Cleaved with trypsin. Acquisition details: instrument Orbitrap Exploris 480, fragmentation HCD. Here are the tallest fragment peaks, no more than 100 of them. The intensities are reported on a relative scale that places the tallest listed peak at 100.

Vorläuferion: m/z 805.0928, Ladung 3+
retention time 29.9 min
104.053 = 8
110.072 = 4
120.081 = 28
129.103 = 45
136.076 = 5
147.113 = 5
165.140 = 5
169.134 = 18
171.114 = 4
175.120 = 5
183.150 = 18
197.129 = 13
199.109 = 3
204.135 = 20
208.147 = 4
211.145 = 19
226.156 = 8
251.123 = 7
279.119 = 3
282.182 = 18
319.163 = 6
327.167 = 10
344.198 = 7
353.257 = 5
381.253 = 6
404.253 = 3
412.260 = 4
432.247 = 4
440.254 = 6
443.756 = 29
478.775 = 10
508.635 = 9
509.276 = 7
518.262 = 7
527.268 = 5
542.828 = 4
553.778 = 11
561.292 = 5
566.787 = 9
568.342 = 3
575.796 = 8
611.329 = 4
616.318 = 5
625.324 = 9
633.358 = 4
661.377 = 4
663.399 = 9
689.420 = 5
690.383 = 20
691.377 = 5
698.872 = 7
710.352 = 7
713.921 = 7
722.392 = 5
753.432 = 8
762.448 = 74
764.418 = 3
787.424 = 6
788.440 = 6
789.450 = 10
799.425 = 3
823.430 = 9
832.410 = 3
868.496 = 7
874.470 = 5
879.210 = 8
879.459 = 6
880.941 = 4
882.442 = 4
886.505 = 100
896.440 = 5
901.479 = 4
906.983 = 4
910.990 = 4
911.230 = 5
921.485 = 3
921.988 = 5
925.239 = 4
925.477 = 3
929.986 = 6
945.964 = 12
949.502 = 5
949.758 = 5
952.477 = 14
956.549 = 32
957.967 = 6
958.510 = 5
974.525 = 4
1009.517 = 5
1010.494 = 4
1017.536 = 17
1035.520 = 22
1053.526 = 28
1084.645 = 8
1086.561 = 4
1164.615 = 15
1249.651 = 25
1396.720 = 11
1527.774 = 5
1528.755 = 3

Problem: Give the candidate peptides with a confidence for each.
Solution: LTTAHGEIETPVFMPVGTQGTVK
P(correct): 0.99
Competing matches: none

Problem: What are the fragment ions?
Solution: immonium M 104.053, immonium H 110.072, immonium F 120.081, y_1-H2O 129.103, y_1 147.113, int TP-CO 171.114, b_2-H2O 197.129, int TP 199.109, int FM-CO 251.123, int FM 279.119, int PVF 344.198, y_4 404.253, y_9^2 443.756, y_10^2 509.276, b_10-H2O^2 518.262, b_10^2 527.268, b_11-H2O^2 566.787, b_11^2 575.796, b_12-H2O^2 616.318, b_12^2 625.324, y_6 633.358, y_7 690.383, b_13^2 698.872, b_7 710.352, y_14-H2O^2 722.392, y_8 789.450, precursor-NH3^3 799.425, b_8 823.430, y_9-H2O 868.496, y_9 886.505, b_9 952.477, y_10 1017.536, b_10-H2O 1035.520, b_10 1053.526, y_11 1164.615, b_12 1249.651, b_13 1396.720, b_14 1527.774

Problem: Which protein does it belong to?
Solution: Queuine tRNA-ribosyltransferase (tgt, A0A4P6HKG4, Solidesulfovibrio carbinolicus), residues 21 to 43.

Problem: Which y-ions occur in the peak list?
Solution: y1, y4, y6, y7, y8, y9, y10 and y11.

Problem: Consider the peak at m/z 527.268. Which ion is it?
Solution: The signal at m/z 527.268 corresponds to b_10^2, namely the first 10 residues (LTTAHGEIET), charge 2+.